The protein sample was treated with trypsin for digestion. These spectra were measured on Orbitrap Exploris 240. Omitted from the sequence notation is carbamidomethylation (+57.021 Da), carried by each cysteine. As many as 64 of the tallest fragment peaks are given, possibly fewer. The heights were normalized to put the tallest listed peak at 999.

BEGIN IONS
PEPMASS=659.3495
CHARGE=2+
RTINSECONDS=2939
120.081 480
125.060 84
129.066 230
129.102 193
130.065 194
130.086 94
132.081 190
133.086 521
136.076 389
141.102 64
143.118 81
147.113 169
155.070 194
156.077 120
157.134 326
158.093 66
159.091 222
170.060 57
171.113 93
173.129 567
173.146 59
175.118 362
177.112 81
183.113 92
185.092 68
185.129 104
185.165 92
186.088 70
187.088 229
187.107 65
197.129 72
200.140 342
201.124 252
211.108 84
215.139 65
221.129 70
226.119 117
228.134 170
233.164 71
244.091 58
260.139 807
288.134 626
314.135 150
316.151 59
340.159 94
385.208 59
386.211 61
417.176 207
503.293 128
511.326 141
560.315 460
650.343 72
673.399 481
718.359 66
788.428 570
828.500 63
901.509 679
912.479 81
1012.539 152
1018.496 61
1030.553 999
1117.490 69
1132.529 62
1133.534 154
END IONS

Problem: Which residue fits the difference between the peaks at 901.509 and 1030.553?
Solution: A gap of 129.044 fits glutamate (E), residue mass 129.043.

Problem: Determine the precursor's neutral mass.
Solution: It is 1316.684 Da, since (m/z − 1.00728) × 2 gives that value.

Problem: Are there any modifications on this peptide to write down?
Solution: The answer is no.

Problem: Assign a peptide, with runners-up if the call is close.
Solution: TWELDLGGLASR (high, 90%)

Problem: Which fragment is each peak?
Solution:
  143.118 internal-LG-CO
  157.134 internal-LA-CO
  158.093 y1-NH3
  159.091 immonium W
  171.113 internal-LG
  175.118 y1
  185.129 internal-LA
  228.134 internal-LGG
  260.139 a2
  288.134 b2
  417.176 b3
  503.293 y5
  560.315 y6
  650.343 precursor-H2O++
  673.399 y7
  788.428 y8
  901.509 y9
  1012.539 y10-H2O
  1030.553 y10

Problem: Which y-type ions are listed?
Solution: y1, y5, y6, y7, y8, y9 and y10.